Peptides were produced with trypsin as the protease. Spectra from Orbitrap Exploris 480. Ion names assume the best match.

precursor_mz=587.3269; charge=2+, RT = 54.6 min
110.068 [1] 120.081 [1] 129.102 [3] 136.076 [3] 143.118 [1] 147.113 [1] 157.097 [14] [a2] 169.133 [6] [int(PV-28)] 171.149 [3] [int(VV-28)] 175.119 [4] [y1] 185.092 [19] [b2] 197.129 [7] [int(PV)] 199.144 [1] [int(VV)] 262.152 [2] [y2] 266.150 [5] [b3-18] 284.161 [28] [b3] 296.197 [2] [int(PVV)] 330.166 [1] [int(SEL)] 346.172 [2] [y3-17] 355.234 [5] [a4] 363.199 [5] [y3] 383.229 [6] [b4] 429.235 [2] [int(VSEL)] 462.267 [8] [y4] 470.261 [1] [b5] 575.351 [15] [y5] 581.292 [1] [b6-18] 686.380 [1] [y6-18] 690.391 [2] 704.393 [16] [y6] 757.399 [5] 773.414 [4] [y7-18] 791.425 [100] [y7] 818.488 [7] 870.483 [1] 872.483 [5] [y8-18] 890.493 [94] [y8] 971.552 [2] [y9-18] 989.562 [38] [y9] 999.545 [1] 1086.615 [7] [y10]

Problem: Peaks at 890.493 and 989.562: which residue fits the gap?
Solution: Gap 99.069: valine (V), residue mass 99.068.

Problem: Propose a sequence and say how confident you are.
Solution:
* SPVVSELVTSR (99%)

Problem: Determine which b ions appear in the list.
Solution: b2, b3, b4 and b5.

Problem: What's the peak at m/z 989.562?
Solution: Ion y9 is the peak at m/z 989.562: the last 9 residues (VVSELVTSR), charge 1+.

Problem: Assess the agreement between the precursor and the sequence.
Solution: Calculated m/z 587.3273 implies an error of -0.7 ppm.

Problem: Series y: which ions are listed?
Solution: y1, y2, y3, y4, y5, y6, y7, y8, y9 and y10.